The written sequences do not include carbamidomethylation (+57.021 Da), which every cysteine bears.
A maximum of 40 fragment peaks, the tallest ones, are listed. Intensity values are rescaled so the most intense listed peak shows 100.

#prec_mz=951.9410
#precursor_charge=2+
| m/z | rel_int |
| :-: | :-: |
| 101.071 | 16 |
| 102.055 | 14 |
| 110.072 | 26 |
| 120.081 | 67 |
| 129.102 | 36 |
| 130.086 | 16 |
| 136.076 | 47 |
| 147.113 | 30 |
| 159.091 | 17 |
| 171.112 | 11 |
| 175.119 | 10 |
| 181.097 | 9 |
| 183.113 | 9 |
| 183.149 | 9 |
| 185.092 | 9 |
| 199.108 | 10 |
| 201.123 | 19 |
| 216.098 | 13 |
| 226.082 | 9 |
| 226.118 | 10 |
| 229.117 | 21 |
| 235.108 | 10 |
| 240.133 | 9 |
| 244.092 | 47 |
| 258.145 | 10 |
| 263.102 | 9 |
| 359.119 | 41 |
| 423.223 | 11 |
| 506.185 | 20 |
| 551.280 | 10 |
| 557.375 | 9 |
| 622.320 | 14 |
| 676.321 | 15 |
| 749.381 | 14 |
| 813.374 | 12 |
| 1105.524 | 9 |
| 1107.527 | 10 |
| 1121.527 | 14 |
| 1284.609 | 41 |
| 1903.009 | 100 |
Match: NEDFLYQEELAQFEK
P(correct): 99%
Molecular formula: C86H123N19O30
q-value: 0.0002
Neutral mass: 1901.867 Da
Explained peaks:
  101.07 Q immonium
  102.06 E immonium
  120.08 F immonium
  129.10 y1-H2O+
  130.09 y1-NH3+
  136.08 Y immonium
  147.11 y1+
  216.10 a2+
  226.08 b2-H2O+
  235.11 int DF-CO
  244.09 b2+
  258.15 y2-H2O+
  263.10 int DF
  359.12 b3+
  423.22 y3+
  506.19 b4+
  551.28 y4+
  622.32 y5+
  1284.61 y10+

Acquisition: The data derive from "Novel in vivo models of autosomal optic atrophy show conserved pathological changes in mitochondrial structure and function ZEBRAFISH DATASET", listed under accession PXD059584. Organism of origin: Danio rerio. Conditions of this sample: material: larval heads. The proteins underwent trypsin digestion. Data were collected on Q Exactive. Processing: isotope clusters collapsed and converted to charge 1; other peaks left as measured.